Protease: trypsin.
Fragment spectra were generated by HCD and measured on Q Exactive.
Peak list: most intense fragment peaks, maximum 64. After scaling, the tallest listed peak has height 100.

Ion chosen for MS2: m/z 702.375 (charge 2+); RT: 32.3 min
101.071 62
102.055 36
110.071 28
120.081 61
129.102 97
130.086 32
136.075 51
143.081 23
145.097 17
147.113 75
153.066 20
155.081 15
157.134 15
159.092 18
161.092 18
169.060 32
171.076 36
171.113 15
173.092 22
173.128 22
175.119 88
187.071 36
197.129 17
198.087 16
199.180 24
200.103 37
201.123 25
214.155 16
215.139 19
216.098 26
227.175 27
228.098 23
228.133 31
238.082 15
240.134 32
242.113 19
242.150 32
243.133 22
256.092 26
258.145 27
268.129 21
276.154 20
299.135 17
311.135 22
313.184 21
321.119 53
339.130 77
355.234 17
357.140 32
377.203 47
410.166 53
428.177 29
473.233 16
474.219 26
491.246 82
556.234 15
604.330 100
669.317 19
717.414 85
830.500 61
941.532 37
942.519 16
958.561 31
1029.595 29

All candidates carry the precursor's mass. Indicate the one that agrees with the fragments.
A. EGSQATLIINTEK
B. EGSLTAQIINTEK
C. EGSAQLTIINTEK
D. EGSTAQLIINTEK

Option D.

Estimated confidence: 99%
Peak annotations:
147.11	y1
276.15	y2
377.20	y3
491.25	y4
604.33	y5
717.41	y6
830.50	y7
958.56	y8
1029.60	y9
187.07	b2
129.10	y1-H2O
130.09	y1-NH3
258.15	y2-H2O
473.23	y4-H2O
474.22	y4-NH3
941.53	y8-NH3
169.06	b2-H2O
256.09	b3-H2O
357.14	b4-H2O
428.18	b5-H2O
556.23	b6-H2O
669.32	b7-H2O
102.06	a1
145.10	int(TA-CO)
155.08	int(TA-H2O)
173.09	int(TA)
198.09	int(NT-H2O)
199.18	int(LI-CO)
200.10	int(AQ)
214.16	int(QL-CO)
216.10	int(NT)
227.18	int(LI)
228.13	int(IN)
242.15	int(QL)
313.18	int(AQL)
355.23	int(QLI)
101.07	Imm-Q